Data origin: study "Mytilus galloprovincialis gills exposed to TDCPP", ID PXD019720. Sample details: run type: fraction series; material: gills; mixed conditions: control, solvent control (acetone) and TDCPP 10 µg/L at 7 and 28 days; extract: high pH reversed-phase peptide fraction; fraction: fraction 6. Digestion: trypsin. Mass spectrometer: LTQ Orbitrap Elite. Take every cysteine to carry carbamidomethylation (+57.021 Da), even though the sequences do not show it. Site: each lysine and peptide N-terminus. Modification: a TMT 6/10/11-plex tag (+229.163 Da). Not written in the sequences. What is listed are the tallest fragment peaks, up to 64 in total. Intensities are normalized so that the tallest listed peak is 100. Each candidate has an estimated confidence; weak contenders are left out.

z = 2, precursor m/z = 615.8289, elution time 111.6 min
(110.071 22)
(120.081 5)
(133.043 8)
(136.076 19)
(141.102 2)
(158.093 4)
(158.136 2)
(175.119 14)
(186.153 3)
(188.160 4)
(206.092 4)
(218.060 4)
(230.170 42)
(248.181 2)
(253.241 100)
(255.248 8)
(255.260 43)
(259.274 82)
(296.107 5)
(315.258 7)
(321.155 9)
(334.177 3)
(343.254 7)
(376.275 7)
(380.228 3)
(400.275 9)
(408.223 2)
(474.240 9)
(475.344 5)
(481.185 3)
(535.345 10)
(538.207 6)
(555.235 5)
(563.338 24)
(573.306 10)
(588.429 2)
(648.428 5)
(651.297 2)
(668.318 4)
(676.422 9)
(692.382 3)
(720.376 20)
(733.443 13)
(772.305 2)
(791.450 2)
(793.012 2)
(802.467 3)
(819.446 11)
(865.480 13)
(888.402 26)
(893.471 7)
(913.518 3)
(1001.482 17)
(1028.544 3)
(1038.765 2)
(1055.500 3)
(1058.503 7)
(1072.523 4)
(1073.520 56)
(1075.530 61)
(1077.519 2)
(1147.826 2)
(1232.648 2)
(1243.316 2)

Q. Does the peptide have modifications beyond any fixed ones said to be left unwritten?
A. No.

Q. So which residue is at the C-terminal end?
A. Arginine, written R.

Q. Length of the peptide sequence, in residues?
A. 8 residues in total.

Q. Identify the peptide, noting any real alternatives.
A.
1. LGYIGCYR | 0.99

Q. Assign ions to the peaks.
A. 230.170 -> cleaved tag, 888.402 -> y7, 563.338 -> b3, 136.076 -> imm. Y, 175.119 -> y1, 733.443 -> b5, 865.480 -> a6, 535.345 -> a3, 321.155 -> y2-NH3, 400.275 -> b2, 676.422 -> b4, 133.043 -> imm. C(cam), 315.258 -> a1, 893.471 -> b6, 343.254 -> b1, 538.207 -> y4-NH3, 555.235 -> y4, 648.428 -> a4, 668.318 -> y5, 158.093 -> y1-NH3, 334.177 -> internal GYI, 481.185 -> y3-NH3, 651.297 -> y5-NH3
Probable second peptide in the scan: EDVFVHQTAIVK (3+), giving 376.275 -> y1, 474.240 -> b2, 475.344 -> y2, 573.306 -> b3, 588.429 -> y3, 720.376 -> b4, 819.446 -> b5